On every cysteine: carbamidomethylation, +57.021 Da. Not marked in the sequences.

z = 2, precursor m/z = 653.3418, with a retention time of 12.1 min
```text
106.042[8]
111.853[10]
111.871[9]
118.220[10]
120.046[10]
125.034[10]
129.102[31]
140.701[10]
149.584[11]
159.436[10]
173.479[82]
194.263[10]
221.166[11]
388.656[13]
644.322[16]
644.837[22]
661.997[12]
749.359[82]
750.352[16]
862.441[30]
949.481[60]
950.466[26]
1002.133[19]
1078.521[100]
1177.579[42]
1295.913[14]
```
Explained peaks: 749.36 is y8, 862.44 is y9, 949.48 is y10, 1078.52 is y11, 1177.58 is y12, 644.84 is p-NH3^2
Likeliest peptide: KVESLGSNSGATR
Est. probability: 0.90
Chemical formula: C52H92N18O21
Monoisotopic mass: 1304.6684 Da
Precursor error: +0.5 ppm
Matched intensity: 50%
Cleavages seen: 5 of 12
From protein: Peptidyl-prolyl cis-trans isomerase (ppi1, B6JYP9)
Residues: 139-151

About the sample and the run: Organism of origin: Schizosaccharomyces japonicus. Cells lysed in RIPA buffer; biotinylated proteins captured on streptavidin beads, trypsin-digested, desalted on SOLAµ plates; label-free nanoLC-MS/MS (Easy-nLC 1200, 60-min C18 gradient) on Orbitrap Fusion; MaxQuant search. Experimental condition: material: vegetative cells; genotype: Pab2-TurboID fusion; treatment: bait: Pab2-TurboID proximity labeling; extract: streptavidin enrichment of biotinylated proteins. The digestion used trypsin. Instrument = Orbitrap Fusion; fragmentation = HCD.